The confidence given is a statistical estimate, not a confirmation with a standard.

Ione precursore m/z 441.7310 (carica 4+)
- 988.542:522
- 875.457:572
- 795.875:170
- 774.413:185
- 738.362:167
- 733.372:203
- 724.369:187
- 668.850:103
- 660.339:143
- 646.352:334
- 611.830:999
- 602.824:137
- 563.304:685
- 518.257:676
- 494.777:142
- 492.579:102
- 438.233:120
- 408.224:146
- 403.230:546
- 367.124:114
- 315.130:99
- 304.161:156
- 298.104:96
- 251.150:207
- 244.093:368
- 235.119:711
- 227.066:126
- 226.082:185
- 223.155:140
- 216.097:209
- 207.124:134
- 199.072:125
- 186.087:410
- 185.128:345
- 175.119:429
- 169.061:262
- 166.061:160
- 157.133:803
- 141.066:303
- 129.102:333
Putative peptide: LANENPHLTQKDVER
Chance of being right: 99%
Also possible: n/a
Modifications: none
Error: -0.7 ppm
Bond coverage: 13 of 14
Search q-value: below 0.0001
Taxon: Caulobacter vibrioides
Fragment assignments:
157.13	a2
175.12	y1
185.13	b2
186.09	AN internal
207.12	PH-CO internal
216.10	NE-CO internal
223.16	HL-CO internal
226.08	NE-H2O internal
235.12	PH internal
244.09	NE internal
251.15	HL internal
304.16	y2
315.13	ANE internal
403.23	y3
408.22	y10+++
438.23	y7++
494.78	y8++
518.26	y4
563.30	y9++
602.82	y10-H2O++
611.83	y10++
646.35	y5
660.34	y11-NH3++
668.85	y11++
724.37	y12-H2O++
733.37	y12++
774.41	y6
875.46	y7
988.54	y8

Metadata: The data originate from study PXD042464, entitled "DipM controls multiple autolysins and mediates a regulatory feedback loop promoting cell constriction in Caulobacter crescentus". The biological source of the sample is Caulobacter vibrioides. Experimental condition: strain: NA1000 derivative; material: cells; extract: anti-FLAG co-immunoprecipitation after formaldehyde crosslinking. The digestion used trypsin. The spectra come from Q Exactive Plus, and fragmentation was by HCD.